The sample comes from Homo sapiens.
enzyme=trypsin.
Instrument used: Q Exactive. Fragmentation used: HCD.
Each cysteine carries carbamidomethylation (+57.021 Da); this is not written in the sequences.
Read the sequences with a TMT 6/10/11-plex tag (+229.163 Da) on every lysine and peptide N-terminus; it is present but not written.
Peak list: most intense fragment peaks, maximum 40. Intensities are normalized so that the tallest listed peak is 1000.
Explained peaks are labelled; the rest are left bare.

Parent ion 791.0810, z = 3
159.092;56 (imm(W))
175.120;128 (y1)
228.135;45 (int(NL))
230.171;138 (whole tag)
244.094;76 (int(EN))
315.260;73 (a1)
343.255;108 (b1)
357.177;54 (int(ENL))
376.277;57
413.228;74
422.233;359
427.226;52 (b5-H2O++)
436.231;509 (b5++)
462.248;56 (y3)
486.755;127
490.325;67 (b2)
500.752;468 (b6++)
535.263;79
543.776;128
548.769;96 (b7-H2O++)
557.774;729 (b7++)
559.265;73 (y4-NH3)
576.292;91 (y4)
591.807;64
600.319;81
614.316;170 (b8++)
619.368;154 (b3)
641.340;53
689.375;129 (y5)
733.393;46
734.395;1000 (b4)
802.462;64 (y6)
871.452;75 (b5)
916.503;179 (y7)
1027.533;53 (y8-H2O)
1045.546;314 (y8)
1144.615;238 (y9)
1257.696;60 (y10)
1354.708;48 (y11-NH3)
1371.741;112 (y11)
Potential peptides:
  IFEDHENLVENLLNWTR | high
Mods: only the fixed ones; Formula: C104[13C]4H164N27[15N]O32; Theoretical neutral mass: 2370.2171 Da; Precursor error: +1.7 ppm; Share of listed intensity explained: 84%; Backbone bonds with an ion: 15 of 16